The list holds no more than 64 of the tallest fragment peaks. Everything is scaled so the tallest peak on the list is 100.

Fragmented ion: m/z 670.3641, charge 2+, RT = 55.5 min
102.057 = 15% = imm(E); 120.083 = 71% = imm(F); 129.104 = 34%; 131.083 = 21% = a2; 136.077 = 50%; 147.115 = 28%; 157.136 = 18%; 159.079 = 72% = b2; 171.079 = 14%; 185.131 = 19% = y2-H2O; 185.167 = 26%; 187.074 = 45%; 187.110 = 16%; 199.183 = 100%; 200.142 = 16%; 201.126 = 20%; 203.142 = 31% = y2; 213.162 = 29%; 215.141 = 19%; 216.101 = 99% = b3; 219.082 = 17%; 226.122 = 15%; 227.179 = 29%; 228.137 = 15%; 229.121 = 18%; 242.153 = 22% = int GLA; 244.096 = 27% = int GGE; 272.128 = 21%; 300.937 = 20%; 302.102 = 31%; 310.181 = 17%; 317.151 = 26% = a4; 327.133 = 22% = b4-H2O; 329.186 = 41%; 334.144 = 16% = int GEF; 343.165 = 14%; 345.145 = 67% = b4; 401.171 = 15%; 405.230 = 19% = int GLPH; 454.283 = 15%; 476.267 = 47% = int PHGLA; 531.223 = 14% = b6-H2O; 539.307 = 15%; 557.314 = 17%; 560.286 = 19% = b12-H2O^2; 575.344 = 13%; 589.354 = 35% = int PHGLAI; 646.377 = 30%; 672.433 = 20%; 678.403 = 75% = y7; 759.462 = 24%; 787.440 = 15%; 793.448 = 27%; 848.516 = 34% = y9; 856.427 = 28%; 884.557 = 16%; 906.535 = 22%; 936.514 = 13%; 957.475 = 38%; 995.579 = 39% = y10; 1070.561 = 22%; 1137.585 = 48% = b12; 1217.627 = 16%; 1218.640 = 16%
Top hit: TGGEFGLPHGLAIA, probability 75%
Observed mass: 1338.714 Da

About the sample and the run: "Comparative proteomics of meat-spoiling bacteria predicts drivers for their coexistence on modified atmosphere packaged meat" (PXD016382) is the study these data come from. The sample: material: bacterial cells; medium: meat simulation medium; time: exponential growth phase. Protease for the digest: trypsin. Fragmentation: HCD; instrument: Q Exactive HF-X.